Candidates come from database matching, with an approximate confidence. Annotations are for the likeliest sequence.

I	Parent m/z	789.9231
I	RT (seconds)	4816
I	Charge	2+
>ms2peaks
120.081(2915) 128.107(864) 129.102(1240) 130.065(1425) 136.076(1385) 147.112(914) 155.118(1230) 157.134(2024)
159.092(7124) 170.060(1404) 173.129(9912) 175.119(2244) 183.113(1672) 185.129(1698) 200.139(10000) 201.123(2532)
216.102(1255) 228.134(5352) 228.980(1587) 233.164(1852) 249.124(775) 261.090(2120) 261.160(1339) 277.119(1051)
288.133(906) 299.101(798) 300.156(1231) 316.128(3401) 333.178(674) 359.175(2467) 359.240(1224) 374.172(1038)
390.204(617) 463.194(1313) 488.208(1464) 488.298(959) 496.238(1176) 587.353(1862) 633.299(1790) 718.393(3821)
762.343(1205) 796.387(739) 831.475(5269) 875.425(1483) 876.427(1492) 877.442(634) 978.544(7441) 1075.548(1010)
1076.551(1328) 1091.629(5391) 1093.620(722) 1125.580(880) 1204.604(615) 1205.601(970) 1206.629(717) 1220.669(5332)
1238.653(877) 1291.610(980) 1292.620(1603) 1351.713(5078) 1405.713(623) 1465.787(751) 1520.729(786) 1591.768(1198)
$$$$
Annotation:
* 120.081 = imm F
* 157.134 = int AL-CO
* 175.119 = y1
* 185.129 = int AL
* 200.139 = a2
* 228.134 = b2
* 233.164 = int LF-CO
* 261.090 = int ME
* 261.160 = int LF
* 300.156 = int VEA
* 359.175 = b3
* 359.240 = y3
* 374.172 = int LME
* 390.204 = int ELF
* 587.353 = y5
* 718.393 = y6
* 831.475 = y7
* 978.544 = y8
* 1091.629 = y9
* 1220.669 = y10
* 1351.713 = y11
Proposed sequence: NLMELFLMVEALR
Reliability: very high, 99%
Molecular formula: C71H119N17O19S2; Calculated monoisotopic mass: 1577.8310 Da; Error: +0.4 ppm; Intensity explained: 52%; Bond coverage: 9 of 12; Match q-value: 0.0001; Observed mass: 1577.832 Da

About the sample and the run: Sample details: organism: Metallosphaera javensis; material: whole cells; treatment: none (host monoculture). The enzyme used for digestion was trypsin. Mass spectrometer Orbitrap Exploris 480, fragmentation HCD.